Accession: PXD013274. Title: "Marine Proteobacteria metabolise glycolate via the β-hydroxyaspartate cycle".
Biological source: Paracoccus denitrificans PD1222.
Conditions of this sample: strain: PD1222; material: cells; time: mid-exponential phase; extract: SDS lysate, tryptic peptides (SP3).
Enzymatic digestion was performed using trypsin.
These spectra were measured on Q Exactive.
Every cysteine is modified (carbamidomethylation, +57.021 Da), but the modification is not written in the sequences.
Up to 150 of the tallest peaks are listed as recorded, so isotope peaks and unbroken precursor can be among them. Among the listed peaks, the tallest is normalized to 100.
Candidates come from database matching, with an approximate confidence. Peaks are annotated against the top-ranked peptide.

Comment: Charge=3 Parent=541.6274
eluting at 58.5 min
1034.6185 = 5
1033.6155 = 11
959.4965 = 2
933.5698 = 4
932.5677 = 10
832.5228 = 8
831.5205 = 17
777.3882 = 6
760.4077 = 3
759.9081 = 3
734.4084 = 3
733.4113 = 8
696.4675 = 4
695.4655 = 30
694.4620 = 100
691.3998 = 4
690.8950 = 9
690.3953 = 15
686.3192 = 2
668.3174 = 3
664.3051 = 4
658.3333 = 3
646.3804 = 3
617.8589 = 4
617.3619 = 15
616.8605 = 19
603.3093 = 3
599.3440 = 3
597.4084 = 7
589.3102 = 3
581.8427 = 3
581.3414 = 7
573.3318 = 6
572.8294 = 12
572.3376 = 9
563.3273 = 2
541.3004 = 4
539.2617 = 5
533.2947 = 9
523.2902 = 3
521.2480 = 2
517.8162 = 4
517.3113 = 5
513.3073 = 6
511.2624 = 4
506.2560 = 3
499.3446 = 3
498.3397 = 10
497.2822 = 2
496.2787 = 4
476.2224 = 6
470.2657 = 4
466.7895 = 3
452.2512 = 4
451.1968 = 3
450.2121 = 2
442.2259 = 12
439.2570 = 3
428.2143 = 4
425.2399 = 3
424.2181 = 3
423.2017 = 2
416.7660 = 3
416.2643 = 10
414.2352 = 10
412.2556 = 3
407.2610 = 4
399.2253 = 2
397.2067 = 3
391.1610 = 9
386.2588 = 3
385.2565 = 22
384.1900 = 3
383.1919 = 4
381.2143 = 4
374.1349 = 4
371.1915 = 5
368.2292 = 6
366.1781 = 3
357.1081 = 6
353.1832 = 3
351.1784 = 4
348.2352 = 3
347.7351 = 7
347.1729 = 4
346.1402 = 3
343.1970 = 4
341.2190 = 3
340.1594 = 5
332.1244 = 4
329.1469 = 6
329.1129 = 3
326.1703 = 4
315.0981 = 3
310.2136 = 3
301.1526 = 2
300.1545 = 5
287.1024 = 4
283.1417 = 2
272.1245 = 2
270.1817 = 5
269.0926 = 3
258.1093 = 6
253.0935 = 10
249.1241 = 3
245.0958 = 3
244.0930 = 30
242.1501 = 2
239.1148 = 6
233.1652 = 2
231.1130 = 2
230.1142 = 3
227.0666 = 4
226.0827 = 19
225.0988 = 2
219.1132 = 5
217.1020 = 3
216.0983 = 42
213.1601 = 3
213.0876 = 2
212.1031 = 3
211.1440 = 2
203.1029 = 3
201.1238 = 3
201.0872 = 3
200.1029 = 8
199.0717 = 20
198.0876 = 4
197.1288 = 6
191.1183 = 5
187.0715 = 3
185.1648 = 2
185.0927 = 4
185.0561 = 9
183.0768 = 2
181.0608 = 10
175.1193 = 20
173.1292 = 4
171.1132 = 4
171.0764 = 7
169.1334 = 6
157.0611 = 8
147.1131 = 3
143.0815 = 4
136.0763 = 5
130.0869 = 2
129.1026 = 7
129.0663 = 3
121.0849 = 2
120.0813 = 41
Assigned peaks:
175.1193	y1 +R
385.2565	y3 +PL
498.3397	y4 +L
597.4084	y5 +V
694.4620	y6 +P
347.7351	y6²⁺
831.5205	y7 +H
416.2643	y7²⁺
932.5677	y8 +T
466.7895	y8²⁺
1033.6155	y9 +T
517.3113	y9²⁺
581.3414	y10²⁺ +Q
616.8605	y11²⁺ +A
690.3953	y12²⁺ +F
244.0930	b2 +NE
391.1610	b3 +F
368.2292	y3-NH3
572.3376	y10-H2O²⁺
572.8294	y10-NH3²⁺
226.0827	b2-H2O
227.0666	b2-NH3
374.1349	b3-NH3
216.0983	a2
169.1334	internal PV-CO
185.0927	internal TT-H2O
185.1648	internal VL-CO
191.1183	internal FA-CO
197.1288	internal PV
200.1029	internal AQ
203.1029	internal TT
211.1440	internal LP
212.1031	internal QT-H2O
213.1601	internal VL
219.1132	internal FA
230.1142	internal QT
239.1148	internal TH
283.1417	internal AQT-H2O
301.1526	internal AQT
310.2136	internal PVL
340.1594	internal TTH
347.1729	internal FAQ
120.0813	F immonium
121.0849	F immonium isotope
217.1020	a2 isotope
245.0958	b2 isotope
348.2352	y6²⁺ isotope
386.2588	y3 isotope
416.7660	y7²⁺ isotope
499.3446	y4 isotope
517.8162	y9²⁺ isotope
573.3318	y10-NH3²⁺ isotope
581.8427	y10²⁺ isotope
617.3619	y11²⁺ isotope
617.8589	y11²⁺ 2nd isotope
690.8950	y12²⁺ isotope
691.3998	y12²⁺ 2nd isotope
695.4655	y6 isotope
696.4675	y6 2nd isotope
832.5228	y7 isotope
933.5698	y8 isotope
1034.6185	y9 isotope
Proposed peptide: NEFAQTTHPVLPLR
Reliability: very high, 99%
Modified residues: none
Chemical formula: C73H115N21O21
Monoisotopic mass: 1621.8576 Da
Error: +1.7 ppm
Intensity explained: 62%
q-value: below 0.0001
Protein match: Lon protease (lon, A1B832)
Residues: 2-15
Residues whose order the peaks leave open: N1-E2, P12-L13
Likely interfering peptide: VNHPSEILSIGETVK, charge 3, m/z 541.63; its peaks: y1 147.1131, b3 351.1784, y5 533.2947, y6 646.3804, b6 664.3051, y7 733.4113, b7 777.3882